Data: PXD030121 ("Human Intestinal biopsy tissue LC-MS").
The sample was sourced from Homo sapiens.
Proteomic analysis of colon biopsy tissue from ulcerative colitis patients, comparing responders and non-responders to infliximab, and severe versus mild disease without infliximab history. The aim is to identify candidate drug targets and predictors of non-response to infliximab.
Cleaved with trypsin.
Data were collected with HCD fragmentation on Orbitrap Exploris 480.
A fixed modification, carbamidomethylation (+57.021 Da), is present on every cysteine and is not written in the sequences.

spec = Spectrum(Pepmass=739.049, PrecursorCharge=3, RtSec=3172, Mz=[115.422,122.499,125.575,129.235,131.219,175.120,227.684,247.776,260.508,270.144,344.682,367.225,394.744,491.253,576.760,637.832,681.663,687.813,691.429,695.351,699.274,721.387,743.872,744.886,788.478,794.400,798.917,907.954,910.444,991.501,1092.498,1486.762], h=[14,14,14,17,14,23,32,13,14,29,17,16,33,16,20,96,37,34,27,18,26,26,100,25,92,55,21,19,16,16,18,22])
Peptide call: LSSLNLTPDPEMEPPPKPPR (high, 90%)
PTMs: none
Molecular formula: C98H159N25O31S
Cleavages seen: 8 of 19
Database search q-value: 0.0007
Species: Homo sapiens
Observed mass: 2214.125 Da
Residues whose order the peaks leave open: L1-L4, N5-L6, P10-E13, P15-P19
Peak labels:
  175.120 y1
  691.429 y6
  788.478 y7
  394.744 y7 2+
  637.832 y11 2+
  695.351 y12 2+
  1486.762 y13
  743.872 y13 2+
  794.400 y14 2+
  907.954 y16 2+
  270.144 b3-H2O